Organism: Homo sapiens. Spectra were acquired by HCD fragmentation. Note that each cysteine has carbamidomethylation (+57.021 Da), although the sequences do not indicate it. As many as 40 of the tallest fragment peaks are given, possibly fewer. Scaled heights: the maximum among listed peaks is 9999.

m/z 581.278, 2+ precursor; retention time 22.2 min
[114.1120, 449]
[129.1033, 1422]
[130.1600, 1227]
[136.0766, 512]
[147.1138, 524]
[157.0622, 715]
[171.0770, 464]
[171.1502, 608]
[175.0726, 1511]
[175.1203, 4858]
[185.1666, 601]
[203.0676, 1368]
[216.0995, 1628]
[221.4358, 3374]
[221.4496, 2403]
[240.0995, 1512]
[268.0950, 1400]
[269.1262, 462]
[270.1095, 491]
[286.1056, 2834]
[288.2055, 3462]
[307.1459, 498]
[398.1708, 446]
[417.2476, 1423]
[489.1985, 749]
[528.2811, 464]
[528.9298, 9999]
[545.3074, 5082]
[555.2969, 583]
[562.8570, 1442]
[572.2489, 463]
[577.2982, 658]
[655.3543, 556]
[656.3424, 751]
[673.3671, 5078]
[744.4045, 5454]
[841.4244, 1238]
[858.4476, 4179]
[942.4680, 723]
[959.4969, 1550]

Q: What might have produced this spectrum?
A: DSTNAQQELR
Probability correct: 99%
Alternative assignments: none

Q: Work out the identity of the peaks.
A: a2 175.0726 | y1 175.1203 | b2 203.0676 | internal TN 216.0995 | b3-H2O 286.1056 | y2 288.2055 | y3 417.2476 | b5 489.1985 | y4-NH3 528.2811 | y4 545.3074 | y5-H2O 655.3543 | y5-NH3 656.3424 | y5 673.3671 | y6 744.4045 | y7-NH3 841.4244 | y7 858.4476 | y8-NH3 942.4680 | y8 959.4969

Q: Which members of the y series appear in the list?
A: y1, y2, y3, y4, y5, y6, y7 and y8.

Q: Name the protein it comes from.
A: Myosin-14 (MYH14, Q7Z406), residues 1177 to 1186.

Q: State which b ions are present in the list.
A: b2 and b5.

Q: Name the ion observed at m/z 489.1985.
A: m/z 489.1985: b5, the first 5 residues (DSTNA), charge 1+.